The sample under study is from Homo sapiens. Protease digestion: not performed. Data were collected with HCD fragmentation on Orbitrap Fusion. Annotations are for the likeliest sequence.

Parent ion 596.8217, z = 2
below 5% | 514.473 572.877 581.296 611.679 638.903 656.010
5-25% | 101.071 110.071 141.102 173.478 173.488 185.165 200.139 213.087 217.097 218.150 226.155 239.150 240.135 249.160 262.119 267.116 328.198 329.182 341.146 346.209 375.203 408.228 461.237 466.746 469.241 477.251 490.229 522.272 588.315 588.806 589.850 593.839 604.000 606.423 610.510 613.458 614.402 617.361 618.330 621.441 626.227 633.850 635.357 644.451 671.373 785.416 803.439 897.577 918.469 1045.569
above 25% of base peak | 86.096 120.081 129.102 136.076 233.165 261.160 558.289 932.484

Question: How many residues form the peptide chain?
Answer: 10 amino acid residues.

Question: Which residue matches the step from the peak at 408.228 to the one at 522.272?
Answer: The gap comes to 114.044. The residue that fits is asparagine (N), residue mass 114.043.

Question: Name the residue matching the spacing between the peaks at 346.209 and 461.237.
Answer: The gap equals 115.028 and corresponds to aspartate (D), which has a residue mass of 115.027.

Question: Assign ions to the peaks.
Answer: 218.15 y2 | 346.21 y3 | 461.24 y4 | 558.29 y5 | 671.37 y6 | 785.42 y7 | 932.48 y8 | 466.75 y8^2 | 1045.57 y9 | 261.16 b2 | 408.23 b3 | 522.27 b4 | 635.36 b5 | 200.14 y2-H2O | 328.20 y3-H2O | 329.18 y3-NH3 | 618.33 b5-NH3 | 233.17 a2 | 588.32 precursor-NH3^2 | 213.09 internal-PD | 262.12 internal-FN | 341.15 internal-PDQ | 375.20 internal-LFN | 469.24 internal-PDQK | 86.10 L/I immonium | 101.07 Q immonium | 120.08 F immonium

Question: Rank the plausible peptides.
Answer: FLFNLPDQKA (confidence 0.99)

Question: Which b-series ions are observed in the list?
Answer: b2, b3, b4 and b5.

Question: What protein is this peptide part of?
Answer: ATPase family AAA domain-containing protein 2B (ATAD2B, Q9ULI0), residues 568 to 577.